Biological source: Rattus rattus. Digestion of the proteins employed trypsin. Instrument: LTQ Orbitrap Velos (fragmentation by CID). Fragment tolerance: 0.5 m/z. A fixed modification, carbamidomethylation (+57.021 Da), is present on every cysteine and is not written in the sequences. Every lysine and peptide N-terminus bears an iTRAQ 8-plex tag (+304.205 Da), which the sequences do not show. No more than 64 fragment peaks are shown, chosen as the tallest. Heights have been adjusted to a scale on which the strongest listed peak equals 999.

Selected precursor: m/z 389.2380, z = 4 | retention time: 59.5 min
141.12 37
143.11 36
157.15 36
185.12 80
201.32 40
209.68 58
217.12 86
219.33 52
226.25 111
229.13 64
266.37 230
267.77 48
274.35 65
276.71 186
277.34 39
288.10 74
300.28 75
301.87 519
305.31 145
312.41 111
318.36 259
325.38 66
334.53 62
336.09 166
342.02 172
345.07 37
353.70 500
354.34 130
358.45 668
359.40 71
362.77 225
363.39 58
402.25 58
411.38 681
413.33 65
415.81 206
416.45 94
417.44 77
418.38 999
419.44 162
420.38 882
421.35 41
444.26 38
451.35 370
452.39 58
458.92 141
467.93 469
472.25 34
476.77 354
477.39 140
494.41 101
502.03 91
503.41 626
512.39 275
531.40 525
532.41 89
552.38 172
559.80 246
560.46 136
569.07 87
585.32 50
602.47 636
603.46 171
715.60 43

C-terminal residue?
Lysine (K)

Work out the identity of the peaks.
y1^2: 226.25
y2^2: 276.71
b4^2: 358.45
y4^2: 362.77
b5^2: 415.81
b1: 418.38
b1 13C: 419.44
y5^2: 420.38
y1: 451.35
y1 13C: 452.39
y6^2: 476.77
b7^2: 502.03
a2: 503.41
y7^2: 512.39
b2: 531.40
b2 13C: 532.41
y2: 552.38
y8^2: 569.07
b3: 602.47
b3 13C: 603.46
b4: 715.60

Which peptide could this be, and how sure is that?
IIALDGDTK
Posterior probability: 0.99
Competing matches: none close